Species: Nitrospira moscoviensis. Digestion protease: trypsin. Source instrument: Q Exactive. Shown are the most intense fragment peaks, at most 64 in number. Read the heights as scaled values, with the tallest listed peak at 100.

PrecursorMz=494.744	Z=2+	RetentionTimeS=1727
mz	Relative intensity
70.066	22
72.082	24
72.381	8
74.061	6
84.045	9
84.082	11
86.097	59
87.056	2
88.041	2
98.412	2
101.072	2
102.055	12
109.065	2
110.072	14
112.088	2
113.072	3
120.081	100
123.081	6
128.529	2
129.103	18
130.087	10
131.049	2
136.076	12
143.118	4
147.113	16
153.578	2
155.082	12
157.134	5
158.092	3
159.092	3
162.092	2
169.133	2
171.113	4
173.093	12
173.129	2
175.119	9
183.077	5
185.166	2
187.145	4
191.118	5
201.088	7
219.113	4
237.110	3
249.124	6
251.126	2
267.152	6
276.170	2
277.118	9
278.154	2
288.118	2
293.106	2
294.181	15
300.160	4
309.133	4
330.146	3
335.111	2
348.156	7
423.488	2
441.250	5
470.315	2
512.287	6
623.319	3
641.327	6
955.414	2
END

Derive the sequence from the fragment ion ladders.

Since the precursor at m/z 494.744 has charge 2+, its neutral mass is 987.473 Da.

y series (read from the C-terminus; start 19.018, water plus a proton):
y1 147.113: +128.095 = K
y2 294.181: +147.068 = F
y3 441.250: +147.069 = F
y4 512.287: +71.037 = A
y5 641.327: +129.040 = E
Final y -> MH+: 347.15 = an open gap

b series | from N-terminus | start H+ (1.007):
b2 201.088: +200.081 = a gap that fits A + E (order open)
b3 348.156: +147.068 = F

Putting the steps together: {200.081}FEAFFK. This is not a full sequence.

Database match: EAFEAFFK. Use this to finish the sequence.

EA accounts for the 200.081 gap (calc. 200.080).
Total: 987.470 Da calculated, 987.473 Da from the precursor.

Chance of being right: 0.99
Fragment annotation: 84.045 [imm(E-H2O)]; 84.082 [imm(K-NH3)]; 102.055 [a1]; 120.081 [imm(F)]; 129.103 [y1-H2O]; 130.087 [y1-NH3]; 147.113 [y1]; 173.093 [a2]; 183.077 [b2-H2O]; 201.088 [b2]; 276.170 [y2-H2O]; 294.181 [y2]; 330.146 [b3-H2O]; 348.156 [b3]; 441.250 [y3]; 512.287 [y4]; 623.319 [y5-H2O]; 641.327 [y5]